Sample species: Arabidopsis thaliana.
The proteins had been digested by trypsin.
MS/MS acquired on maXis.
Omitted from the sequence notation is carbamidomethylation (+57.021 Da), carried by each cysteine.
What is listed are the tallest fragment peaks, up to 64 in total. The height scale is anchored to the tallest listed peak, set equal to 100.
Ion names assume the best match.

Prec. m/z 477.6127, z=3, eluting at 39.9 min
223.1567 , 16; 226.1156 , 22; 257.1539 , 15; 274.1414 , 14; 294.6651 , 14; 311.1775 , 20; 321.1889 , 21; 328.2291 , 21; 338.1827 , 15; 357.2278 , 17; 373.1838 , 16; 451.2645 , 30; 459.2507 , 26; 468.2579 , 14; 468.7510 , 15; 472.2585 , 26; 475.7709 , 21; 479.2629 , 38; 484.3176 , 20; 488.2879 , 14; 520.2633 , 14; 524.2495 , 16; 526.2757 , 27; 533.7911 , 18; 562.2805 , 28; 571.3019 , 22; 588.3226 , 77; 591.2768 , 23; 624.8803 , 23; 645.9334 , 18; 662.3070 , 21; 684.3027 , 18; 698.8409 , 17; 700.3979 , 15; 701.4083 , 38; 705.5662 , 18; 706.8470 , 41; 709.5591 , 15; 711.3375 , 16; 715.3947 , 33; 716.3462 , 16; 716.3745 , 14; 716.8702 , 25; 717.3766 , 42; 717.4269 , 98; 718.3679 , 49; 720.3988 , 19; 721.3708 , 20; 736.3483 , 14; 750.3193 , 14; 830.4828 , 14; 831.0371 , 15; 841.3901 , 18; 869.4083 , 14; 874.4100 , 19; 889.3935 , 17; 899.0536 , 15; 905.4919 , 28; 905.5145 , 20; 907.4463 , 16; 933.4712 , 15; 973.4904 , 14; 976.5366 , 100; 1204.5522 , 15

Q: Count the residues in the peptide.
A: A total of 12 residues.

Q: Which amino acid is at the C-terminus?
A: Arginine [R].

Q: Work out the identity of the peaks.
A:
* 226.1156 = b2-NH3
* 294.6651 = y4++
* 328.2291 = a3
* 338.1827 = y2
* 451.2645 = y3
* 571.3019 = y4-NH3
* 588.3226 = y4
* 701.4083 = y5
* 905.4919 = y7
* 976.5366 = y8

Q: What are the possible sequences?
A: KNLVAGFIHIYR
Confidence in the match: 0.99
Not ruled out: none

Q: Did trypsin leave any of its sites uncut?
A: The chain stayed uncut after K1, which makes 1.